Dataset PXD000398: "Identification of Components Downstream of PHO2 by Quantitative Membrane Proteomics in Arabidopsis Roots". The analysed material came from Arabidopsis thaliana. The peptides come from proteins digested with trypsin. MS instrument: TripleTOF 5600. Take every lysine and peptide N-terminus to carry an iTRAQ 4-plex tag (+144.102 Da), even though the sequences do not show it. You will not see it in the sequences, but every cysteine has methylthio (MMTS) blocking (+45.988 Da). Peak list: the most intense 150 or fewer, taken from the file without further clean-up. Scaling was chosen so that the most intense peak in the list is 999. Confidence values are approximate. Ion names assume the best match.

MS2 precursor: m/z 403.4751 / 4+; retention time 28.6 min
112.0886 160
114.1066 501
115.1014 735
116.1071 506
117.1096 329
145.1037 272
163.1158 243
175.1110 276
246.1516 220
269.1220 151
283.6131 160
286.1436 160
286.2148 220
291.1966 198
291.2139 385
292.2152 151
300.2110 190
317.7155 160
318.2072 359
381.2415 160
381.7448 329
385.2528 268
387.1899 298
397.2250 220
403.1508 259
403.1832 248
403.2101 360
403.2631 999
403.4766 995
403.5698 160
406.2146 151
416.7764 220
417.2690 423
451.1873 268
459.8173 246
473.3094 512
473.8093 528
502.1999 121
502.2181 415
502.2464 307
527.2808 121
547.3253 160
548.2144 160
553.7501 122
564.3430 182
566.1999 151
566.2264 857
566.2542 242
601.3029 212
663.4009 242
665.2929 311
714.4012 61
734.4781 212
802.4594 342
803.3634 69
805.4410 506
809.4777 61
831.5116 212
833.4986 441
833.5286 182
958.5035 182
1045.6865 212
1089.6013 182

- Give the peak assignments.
  112.0886 immonium R-NH3; 114.1066 reporter ion; 115.1014 reporter ion; 116.1071 reporter ion; 117.1096 reporter ion; 283.6131 y4²⁺; 381.7448 b4²⁺; 403.4766 precursor⁴⁺; 417.2690 b5²⁺; 473.8093 b6²⁺; 547.3253 b2-NH3; 548.2144 y4-H2O; 564.3430 b2; 566.2264 y4; 663.4009 b3; 665.2929 y5; 833.5286 b5; 1045.6865 b7

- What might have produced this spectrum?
    KM(+15.99)VVALVDM(+15.99)ER (0.99)

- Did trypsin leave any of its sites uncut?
  No cut occurred after K1, so the count is 1.

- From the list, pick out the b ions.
  b2, b3, b4, b5, b6 and b7.

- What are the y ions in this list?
  y4 and y5.

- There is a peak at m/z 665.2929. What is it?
  At m/z 665.2929 the ion is y5, which denotes the last 5 residues (VDMER), charge 1+.